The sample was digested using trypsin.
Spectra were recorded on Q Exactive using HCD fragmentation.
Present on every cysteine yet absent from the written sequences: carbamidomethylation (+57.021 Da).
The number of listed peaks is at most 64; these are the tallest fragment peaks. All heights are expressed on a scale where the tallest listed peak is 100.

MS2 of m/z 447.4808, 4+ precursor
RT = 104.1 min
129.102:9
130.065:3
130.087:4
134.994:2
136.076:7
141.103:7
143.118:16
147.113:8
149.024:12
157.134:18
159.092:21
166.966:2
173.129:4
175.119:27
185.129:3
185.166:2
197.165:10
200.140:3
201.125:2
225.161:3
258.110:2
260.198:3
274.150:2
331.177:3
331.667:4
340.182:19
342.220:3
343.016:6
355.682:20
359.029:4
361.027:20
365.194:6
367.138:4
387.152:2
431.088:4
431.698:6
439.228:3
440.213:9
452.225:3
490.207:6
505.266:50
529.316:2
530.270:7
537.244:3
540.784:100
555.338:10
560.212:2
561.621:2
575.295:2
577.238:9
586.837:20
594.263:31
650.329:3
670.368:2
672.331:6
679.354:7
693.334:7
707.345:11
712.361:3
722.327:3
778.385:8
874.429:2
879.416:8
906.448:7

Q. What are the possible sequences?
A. NLHGDGIALWYTRDR
Match probability: 99%

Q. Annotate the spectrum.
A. 136.076 [Imm-Y], 157.134 [int IA-CO], 159.092 [Imm-W], 175.119 [y1], 185.129 [int IA], 200.140 [a2], 274.150 [y4(2+)], 355.682 [y5(2+)], 365.194 [b3], 367.138 [int HGDG], 440.213 [y6-NH3(2+)], 505.266 [y7(2+)], 530.270 [y4-NH3], 537.244 [b5], 540.784 [y8(2+)], 577.238 [b6-NH3], 594.263 [b6], 679.354 [a7], 693.334 [y5-NH3], 707.345 [b7], 778.385 [b8], 879.416 [y6-NH3]

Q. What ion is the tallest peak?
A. The ion observed at m/z 540.784 is y8(2+). It represents the last 8 residues (ALWYTRDR), charge 2+.

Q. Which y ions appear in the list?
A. y1, y4, y5, y7 and y8.

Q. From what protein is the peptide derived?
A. Vesicular integral-membrane protein VIP36 (Lman2, Q9DBH5), residues 129 to 143.

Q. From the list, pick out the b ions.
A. b3, b5, b6, b7 and b8.